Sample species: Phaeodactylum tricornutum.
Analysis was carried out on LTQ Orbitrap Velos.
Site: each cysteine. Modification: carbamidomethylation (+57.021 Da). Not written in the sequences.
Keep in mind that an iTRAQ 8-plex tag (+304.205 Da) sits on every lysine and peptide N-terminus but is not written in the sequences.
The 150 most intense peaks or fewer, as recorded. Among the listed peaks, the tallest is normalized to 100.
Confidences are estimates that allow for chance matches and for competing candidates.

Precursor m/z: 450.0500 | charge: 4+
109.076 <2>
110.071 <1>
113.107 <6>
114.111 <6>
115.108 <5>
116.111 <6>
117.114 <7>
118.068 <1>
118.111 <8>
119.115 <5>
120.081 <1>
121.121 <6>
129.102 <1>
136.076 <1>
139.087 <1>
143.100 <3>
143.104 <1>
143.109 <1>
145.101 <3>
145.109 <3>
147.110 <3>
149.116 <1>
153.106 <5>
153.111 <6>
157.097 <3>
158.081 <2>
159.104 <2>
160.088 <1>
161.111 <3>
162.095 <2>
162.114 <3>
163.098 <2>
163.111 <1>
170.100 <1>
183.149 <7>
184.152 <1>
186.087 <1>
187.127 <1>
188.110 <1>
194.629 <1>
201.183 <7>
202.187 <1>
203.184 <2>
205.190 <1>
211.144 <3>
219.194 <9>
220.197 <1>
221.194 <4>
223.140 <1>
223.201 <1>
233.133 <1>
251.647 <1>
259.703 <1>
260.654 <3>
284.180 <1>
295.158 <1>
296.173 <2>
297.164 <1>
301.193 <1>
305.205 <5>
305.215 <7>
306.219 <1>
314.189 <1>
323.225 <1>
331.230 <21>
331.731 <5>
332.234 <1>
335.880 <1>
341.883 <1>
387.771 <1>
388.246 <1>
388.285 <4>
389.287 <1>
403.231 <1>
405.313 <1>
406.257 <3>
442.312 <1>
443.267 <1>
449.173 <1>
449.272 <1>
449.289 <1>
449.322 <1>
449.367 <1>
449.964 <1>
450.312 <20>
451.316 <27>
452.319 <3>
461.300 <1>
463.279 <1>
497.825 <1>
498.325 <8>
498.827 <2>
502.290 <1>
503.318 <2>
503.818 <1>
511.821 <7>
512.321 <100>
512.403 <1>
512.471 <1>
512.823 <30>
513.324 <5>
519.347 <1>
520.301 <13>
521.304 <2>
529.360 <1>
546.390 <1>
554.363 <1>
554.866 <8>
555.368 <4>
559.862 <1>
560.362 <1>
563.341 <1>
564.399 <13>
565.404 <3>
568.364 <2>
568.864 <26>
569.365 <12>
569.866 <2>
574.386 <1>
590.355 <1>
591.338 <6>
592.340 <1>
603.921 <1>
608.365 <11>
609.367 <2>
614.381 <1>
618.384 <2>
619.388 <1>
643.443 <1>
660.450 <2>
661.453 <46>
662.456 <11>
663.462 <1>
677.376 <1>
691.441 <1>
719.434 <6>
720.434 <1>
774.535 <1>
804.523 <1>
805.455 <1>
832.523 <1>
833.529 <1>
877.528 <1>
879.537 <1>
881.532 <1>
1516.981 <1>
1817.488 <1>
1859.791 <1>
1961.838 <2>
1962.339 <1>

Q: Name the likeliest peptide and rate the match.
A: TGGAKLPLK
How sure: 99%

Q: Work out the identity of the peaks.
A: 564.399 y2, 661.453 y3, 331.230 y3(2+), 774.535 y4, 387.771 y4(2+), 603.921 y5(2+), 406.257 b1, 463.279 b2, 520.301 b3, 591.338 b4, 512.321 b5(2+), 568.864 b6(2+), 546.390 y2-H2O, 643.443 y3-H2O, 502.290 b3-H2O, 503.318 b5-H2O(2+), 559.862 b6-H2O(2+), 563.341 a4, 183.149 internal-LP-CO, 186.087 internal-GGA, 211.144 internal-LP, 618.384 internal-GGAK, 305.215 cleaved tag, 113.107 reporter, 114.111 reporter, 115.108 reporter, 116.111 reporter, 117.114 reporter, 118.111 reporter, 119.115 reporter, 121.121 reporter, 184.152 internal-LP-CO isotope, 306.219 cleaved tag isotope, 331.731 y3(2+) isotope, 332.234 y3(2+) 2nd isotope, 503.818 b5-H2O(2+) isotope, 512.823 b5(2+) isotope, 513.324 b5(2+) 2nd isotope, 521.304 b3 isotope, 560.362 b6-H2O(2+) isotope, 565.404 y2 isotope, 569.365 b6(2+) isotope, 569.866 b6(2+) 2nd isotope, 592.340 b4 isotope, 619.388 internal-GGAK isotope, 662.456 y3 isotope, 663.462 y3 2nd isotope

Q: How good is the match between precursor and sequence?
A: The theoretical value, m/z 450.0486, yields a relative error of +3.2 ppm.

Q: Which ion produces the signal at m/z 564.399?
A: At m/z 564.399: y2, corresponding to the last 2 residues (LK), charge 1+.

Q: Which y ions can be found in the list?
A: y2, y3, y4 and y5.

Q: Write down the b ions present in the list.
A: b1, b2, b3, b4, b5 and b6.